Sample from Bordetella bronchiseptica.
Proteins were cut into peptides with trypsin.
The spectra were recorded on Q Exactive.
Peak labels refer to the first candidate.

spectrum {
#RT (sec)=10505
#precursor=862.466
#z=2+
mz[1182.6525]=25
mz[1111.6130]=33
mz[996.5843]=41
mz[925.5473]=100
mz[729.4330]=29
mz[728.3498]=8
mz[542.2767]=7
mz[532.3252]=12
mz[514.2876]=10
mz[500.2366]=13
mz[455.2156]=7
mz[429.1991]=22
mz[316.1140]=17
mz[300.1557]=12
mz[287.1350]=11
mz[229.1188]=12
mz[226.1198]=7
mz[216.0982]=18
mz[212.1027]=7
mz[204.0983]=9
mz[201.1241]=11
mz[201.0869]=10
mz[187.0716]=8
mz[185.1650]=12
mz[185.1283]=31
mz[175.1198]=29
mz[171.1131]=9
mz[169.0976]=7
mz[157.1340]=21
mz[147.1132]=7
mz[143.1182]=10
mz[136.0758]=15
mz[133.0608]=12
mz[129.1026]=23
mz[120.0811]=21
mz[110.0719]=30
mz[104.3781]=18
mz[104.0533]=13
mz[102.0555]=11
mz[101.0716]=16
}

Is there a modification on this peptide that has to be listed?
Nope.

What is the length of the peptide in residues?
Residue count: 17.

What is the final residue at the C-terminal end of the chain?
It is arginine (R).

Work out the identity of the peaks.
102.0555 imm. E; 143.1182 internal-AV-CO; 157.1340 a2; 169.0976 internal-AP; 171.1131 internal-AV; 175.1198 y1; 185.1283 b2; 187.0716 internal-AD; 201.0869 internal-AE; 201.1241 internal-DL-CO; 229.1188 internal-DL; 300.1557 internal-DLA; 316.1140 internal-AED; 429.1991 b4; 514.2876 a5; 542.2767 b5; 728.3498 b7; 729.4330 y7; 925.5473 y9; 996.5843 y10; 1111.6130 y11; 1182.6525 y12

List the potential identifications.
LAEDLADAPVPTSAVVR [99%]

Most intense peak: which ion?
The m/z 925.5473 peak is y9, meaning the last 9 residues (PVPTSAVVR), charge 1+.